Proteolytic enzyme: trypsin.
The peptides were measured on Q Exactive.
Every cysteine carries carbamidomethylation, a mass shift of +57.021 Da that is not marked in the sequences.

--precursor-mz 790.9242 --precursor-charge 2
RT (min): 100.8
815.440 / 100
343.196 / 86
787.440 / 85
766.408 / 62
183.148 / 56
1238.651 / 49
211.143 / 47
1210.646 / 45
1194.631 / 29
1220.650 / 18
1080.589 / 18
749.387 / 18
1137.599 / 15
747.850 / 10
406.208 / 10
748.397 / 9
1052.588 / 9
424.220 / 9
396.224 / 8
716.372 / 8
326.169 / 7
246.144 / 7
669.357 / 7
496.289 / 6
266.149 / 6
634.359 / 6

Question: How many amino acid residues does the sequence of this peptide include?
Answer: It contains 15 residues.

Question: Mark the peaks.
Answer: 246.144 y2+ | 343.196 y3+ | 669.357 y7+ | 766.408 y8+ | 496.289 b4+ | 716.372 b6+ | 815.440 b7+ | 1080.589 b10+ | 1137.599 b11+ | 1238.651 b12+ | 326.169 y3-NH3+ | 748.397 y8-H2O+ | 749.387 y8-NH3+ | 1220.650 b12-H2O+ | 787.440 a7+ | 1052.588 a10+ | 183.148 int LP-CO | 211.143 int LP | 266.149 int PPA | 424.220 int PPAGT

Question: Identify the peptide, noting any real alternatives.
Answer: RLPEGYVPPAGTPLN - 99%